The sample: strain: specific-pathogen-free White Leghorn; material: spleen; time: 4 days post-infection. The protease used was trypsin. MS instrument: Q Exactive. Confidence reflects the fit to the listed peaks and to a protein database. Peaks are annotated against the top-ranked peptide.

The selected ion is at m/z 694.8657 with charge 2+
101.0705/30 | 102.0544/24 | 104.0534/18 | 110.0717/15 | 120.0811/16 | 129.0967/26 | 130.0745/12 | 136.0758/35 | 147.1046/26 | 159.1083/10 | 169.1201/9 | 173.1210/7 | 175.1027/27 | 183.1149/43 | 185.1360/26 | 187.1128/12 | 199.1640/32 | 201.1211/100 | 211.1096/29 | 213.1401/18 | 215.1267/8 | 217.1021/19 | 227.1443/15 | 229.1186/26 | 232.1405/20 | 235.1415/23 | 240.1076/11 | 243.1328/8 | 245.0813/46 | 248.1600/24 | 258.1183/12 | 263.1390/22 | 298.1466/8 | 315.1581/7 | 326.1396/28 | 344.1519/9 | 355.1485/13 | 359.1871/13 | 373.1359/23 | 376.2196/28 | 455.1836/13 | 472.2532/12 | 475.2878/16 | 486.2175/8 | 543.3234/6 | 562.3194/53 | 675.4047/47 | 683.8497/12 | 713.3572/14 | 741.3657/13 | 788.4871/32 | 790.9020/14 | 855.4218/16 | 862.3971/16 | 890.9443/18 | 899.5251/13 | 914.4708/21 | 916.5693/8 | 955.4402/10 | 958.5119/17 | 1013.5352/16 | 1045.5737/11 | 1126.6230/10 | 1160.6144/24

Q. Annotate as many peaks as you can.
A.
  248.16 y2+ +TK
  376.22 y3+ +Q
  475.29 y4+ +V
  562.32 y5+ +S
  675.40 y6+ +L
  788.49 y7+ +L
  1160.61 y10+ +DEQ
  229.12 b2+ +EV
  899.53 y8-NH3+
  211.11 b2-H2O+
  102.05 a1+
  201.12 a2+
  373.14 DEQ internal
  486.22 DEQL internal
  101.07 Q immonium

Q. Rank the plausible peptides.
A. EVDEQLLSVQTK
P(correct): 99%

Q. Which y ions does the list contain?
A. y2, y3, y4, y5, y6, y7 and y10.

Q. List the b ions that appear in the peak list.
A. b2.

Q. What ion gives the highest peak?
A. The peak at m/z 201.1211 is the ion a2+, which here means the first 2 residues (EV), charge 1+, minus CO.

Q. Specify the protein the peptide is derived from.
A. Tubulin beta-6 chain (P09207), residues 325 to 336 (shared; other genes: 1).